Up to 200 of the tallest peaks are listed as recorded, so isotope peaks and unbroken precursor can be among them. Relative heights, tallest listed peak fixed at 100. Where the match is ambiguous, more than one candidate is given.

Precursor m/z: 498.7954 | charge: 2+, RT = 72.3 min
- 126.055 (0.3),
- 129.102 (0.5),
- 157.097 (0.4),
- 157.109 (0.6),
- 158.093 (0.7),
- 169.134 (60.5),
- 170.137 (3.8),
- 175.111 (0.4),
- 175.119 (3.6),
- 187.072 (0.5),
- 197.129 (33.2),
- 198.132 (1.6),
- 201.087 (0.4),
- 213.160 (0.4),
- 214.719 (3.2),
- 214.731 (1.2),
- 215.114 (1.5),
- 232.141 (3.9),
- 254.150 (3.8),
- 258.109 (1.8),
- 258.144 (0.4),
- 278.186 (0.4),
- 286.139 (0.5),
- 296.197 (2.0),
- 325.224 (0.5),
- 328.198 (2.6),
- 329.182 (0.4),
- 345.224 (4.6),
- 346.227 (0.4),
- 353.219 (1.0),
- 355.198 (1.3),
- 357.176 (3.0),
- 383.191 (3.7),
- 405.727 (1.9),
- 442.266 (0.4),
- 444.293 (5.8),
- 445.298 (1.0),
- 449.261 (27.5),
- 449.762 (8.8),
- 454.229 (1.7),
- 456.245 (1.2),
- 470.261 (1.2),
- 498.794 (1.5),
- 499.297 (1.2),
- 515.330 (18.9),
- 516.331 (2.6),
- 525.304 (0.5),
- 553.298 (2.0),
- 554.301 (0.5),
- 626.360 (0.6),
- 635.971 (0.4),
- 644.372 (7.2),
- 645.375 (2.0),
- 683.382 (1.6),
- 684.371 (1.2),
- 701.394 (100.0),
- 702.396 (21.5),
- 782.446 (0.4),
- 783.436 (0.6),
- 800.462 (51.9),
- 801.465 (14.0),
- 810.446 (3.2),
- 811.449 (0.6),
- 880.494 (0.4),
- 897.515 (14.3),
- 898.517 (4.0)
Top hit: VPVGEAVLGR
Assignment confidence: 99%
Modified residues: none | Molecular formula: C44H77N13O13 | Calculated monoisotopic mass: 995.5764 Da | Cleavages seen: 9 of 9 | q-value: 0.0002 | Source protein: ATP synthase subunit beta (atpD, B9L7Y7) | Location: 80-89 | Precursor neutral mass: 995.576 Da | Residues whose order the peaks leave open: none
Peak identities: internal VG-CO (129.102), internal VG (157.097), y1-H2O (157.109), y1-NH3 (158.093), a2 (169.134), a2 isotope (170.137), y1 (175.119), internal GE (187.072), b2 (197.129), b2 isotope (198.132), internal EA (201.087), internal VL (213.160), y2-NH3 (215.114), y2 (232.141), internal PVG (254.150), internal GEA (258.109), b3-H2O (278.186), internal VGE (286.139), b3 (296.197), a4 (325.224), y3-NH3 (328.198), y3 (345.224), y3 isotope (346.227), b4 (353.219), internal VGEA (357.176), internal PVGE (383.191), y4 (444.293), y4 isotope (445.298), y9(2+) (449.261), y9(2+) isotope (449.762), internal PVGEA (454.229), p(2+) (498.794), p(2+) isotope (499.297), y5 (515.330), y5 isotope (516.331), a6 (525.304), b6 (553.298), b6 isotope (554.301), y6-H2O (626.360), y6 (644.372), y6 isotope (645.375), y7-H2O (683.382), y7-NH3 (684.371), y7 (701.394), y7 isotope (702.396), y8-H2O (782.446), y8-NH3 (783.436), y8 (800.462), y8 isotope (801.465), y9-NH3 (880.494), y9 (897.515), y9 isotope (898.517)

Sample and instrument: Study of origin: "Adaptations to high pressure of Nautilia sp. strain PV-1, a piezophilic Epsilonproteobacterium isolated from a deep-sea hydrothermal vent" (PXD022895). organism=Nautilia sp. PV-1. The sample: strain: PV-1; material: cells; genome: NZ_CP026530. Cleavage enzyme: trypsin. Source instrument: Q Exactive HF.